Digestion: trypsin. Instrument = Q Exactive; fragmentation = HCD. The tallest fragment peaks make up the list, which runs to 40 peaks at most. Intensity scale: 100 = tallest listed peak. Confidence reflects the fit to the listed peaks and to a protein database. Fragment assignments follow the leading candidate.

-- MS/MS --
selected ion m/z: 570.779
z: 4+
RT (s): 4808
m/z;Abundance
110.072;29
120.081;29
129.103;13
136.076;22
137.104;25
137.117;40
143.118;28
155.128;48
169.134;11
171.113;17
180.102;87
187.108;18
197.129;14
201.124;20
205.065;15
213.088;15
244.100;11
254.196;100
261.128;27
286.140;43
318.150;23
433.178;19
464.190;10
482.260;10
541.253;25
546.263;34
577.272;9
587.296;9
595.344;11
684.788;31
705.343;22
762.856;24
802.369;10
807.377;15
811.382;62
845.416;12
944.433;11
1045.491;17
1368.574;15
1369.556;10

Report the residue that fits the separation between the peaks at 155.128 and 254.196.
Difference 99.068, in line with valine (V) (residue mass 99.068).

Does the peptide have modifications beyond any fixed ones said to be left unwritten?
Yes. Modification(s): oxidation on M2 and a heavy SILAC label on K21.

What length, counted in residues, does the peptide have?
The peptide has 21 residues.

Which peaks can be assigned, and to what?
155.128 y1; 254.196 y2; 587.296 y5; 807.377 y7; 1045.491 y9; 705.343 y13^2; 762.856 y14^2; 811.382 y15^2; 541.253 y15^3; 261.128 b2; 318.150 b3; 546.263 b5; 137.117 y1-H2O; 197.129 b2-CH4SO; 482.260 b5-CH4SO; 595.344 b6-CH4SO; 143.118 int GL-CO; 171.113 int GL; 205.065 int M[Oxidation]G; 213.088 int PD; 286.140 int GLD; 433.178 int M[Oxidation]GLD; 464.190 int PDGGH; 577.272 int PDGGHL; 110.072 immonium H; 136.076 immonium Y

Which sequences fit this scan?
IM[Oxidation]GLDLPDGGHLTHGYMSDVK[Label:13C(6)15N(2)], firm, 99%

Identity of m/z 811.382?
The signal at m/z 811.382 corresponds to y15^2, namely the last 15 residues (PDGGHLTHGYMSDVK), charge 2+.

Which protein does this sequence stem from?
Serine hydroxymethyltransferase, mitochondrial (SHMT2, P34897), residues 161 to 181.